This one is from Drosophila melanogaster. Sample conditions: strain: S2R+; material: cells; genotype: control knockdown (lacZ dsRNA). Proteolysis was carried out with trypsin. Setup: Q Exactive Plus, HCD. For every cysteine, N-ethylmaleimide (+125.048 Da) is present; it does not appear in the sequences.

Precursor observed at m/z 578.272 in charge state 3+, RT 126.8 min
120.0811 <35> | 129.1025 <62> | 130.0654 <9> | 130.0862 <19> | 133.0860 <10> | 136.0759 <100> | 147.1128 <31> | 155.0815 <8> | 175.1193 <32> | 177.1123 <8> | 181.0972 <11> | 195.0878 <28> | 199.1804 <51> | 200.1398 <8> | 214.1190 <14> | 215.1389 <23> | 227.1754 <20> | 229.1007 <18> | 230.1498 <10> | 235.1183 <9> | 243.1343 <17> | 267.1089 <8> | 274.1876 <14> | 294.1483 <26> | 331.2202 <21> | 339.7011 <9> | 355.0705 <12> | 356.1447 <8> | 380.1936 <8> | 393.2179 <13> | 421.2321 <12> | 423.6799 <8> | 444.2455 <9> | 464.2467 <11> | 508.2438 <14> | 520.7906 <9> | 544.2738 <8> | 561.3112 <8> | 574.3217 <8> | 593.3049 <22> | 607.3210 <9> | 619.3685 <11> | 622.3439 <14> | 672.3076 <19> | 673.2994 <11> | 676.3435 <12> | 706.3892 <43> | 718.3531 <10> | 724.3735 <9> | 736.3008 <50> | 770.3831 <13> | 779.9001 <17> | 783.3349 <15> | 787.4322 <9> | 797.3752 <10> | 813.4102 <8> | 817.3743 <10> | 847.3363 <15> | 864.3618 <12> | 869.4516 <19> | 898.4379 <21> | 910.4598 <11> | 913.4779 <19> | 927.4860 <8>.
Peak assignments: 147.11: y1, 294.15: y2, 393.22: y3, 508.24: y4, 736.30: y5, 864.36: y6, 817.37: y12(2+), 214.12: b2, 593.30: b5, 706.39: b6, 869.45: b7, 129.10: y1-18, 130.09: y1-17, 230.15: y2-64, 444.25: y4-64, 672.31: y5-64, 847.34: y6-17, 423.68: y6-18(2+), 380.19: IHE internal, 136.08: imm. Y
Likeliest peptide: VNIHELYQCDVM[Oxidation]K
Estimated probability: 0.99
Other candidates: none found
Modified residues: oxidation on M12
Precursor neutral mass: 1731.794 Da
Order not fixed by the main ion series: I3-E5